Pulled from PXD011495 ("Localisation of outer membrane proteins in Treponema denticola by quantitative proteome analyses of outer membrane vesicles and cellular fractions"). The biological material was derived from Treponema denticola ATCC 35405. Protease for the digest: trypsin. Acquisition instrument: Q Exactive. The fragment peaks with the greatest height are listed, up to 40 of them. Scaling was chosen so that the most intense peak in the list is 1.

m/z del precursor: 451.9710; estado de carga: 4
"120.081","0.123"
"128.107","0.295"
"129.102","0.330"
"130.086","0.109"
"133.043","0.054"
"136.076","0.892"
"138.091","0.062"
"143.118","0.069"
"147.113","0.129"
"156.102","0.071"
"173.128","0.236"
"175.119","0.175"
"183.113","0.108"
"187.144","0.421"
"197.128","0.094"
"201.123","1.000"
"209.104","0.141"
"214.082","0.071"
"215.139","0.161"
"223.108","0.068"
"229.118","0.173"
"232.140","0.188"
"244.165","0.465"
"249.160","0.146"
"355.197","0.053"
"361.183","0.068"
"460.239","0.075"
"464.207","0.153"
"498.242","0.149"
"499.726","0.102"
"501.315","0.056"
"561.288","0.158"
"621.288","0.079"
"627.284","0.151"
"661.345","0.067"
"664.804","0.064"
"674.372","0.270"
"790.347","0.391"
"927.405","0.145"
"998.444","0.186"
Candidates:
  VTLYSSGVAHYEHEGR [0.99]
Elemental formula: C79H117N23O26
Error: +0.5 ppm
Bond coverage: 11 of 15
Measured neutral mass: 1803.855 Da
Residues the ladder does not order: V1-T2, L3-Y4, S6-V8
Ion assignments:
"120.081","0.123" [n/a]
"128.107","0.295" [n/a]
"129.102","0.330" [n/a]
"130.086","0.109" [n/a]
"133.043","0.054" [n/a]
"136.076","0.892" [immonium Y]
"138.091","0.062" [n/a]
"143.118","0.069" [n/a]
"147.113","0.129" [n/a]
"156.102","0.071" [n/a]
"173.128","0.236" [a2]
"175.119","0.175" [y1]
"183.113","0.108" [b2-H2O]
"187.144","0.421" [internal-TL-CO]
"197.128","0.094" [internal-TL-H2O]
"201.123","1.000" [b2]
"209.104","0.141" [internal-AH]
"214.082","0.071" [n/a]
"215.139","0.161" [internal-TL]
"223.108","0.068" [n/a]
"229.118","0.173" [n/a]
"232.140","0.188" [y2]
"244.165","0.465" [n/a]
"249.160","0.146" [n/a]
"355.197","0.053" [n/a]
"361.183","0.068" [y3]
"460.239","0.075" [n/a]
"464.207","0.153" [y7^2]
"498.242","0.149" [y4]
"499.726","0.102" [y8^2]
"501.315","0.056" [n/a]
"561.288","0.158" [n/a]
"621.288","0.079" [y11^2]
"627.284","0.151" [y5]
"661.345","0.067" [n/a]
"664.804","0.064" [y12^2]
"674.372","0.270" [n/a]
"790.347","0.391" [y6]
"927.405","0.145" [y7]
"998.444","0.186" [y8]